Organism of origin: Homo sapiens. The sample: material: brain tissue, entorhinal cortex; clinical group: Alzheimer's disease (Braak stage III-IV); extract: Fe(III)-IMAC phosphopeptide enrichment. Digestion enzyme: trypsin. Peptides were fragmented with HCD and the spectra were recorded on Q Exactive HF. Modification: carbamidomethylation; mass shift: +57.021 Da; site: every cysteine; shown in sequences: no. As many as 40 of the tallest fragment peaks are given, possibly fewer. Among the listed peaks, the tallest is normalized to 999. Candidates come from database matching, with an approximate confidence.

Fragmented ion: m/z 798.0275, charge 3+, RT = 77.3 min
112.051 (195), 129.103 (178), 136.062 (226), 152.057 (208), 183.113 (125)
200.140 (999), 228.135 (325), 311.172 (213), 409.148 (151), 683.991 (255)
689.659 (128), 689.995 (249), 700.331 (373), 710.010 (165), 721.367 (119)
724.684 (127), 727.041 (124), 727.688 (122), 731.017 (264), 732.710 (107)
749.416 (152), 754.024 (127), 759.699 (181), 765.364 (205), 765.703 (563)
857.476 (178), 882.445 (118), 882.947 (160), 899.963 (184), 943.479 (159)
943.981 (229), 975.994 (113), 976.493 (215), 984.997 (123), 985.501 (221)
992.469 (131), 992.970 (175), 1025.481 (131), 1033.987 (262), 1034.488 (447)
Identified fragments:
mz,ion
857.48,y7+
992.47,y17++
228.14,b2+
409.15,b3+
129.10,y1-H2O+
899.96,y16-H3PO4++
943.48,y17-H3PO4++
1033.99,y18-H3PO4++
311.17,b3-H3PO4+
200.14,a2+
765.36,p-H3PO4+++
943.98,y17-H3PO4++ iso1
992.97,y17++ iso1
1034.49,y18-H3PO4++ iso1
Suggested sequence: NLT[Phospho]SSSLNDIS[Phospho]DKPEKDQLK
Match probability: 0.25
Competing matches: NLT[Phospho]SSS[Phospho]LNDISDKPEKDQLK (confidence 0.20); NLT[Phospho]SS[Phospho]SLNDISDKPEKDQLK (confidence 0.10)
Positional isomers that this scan does not fully resolve.
Precursor neutral mass: 2391.061 Da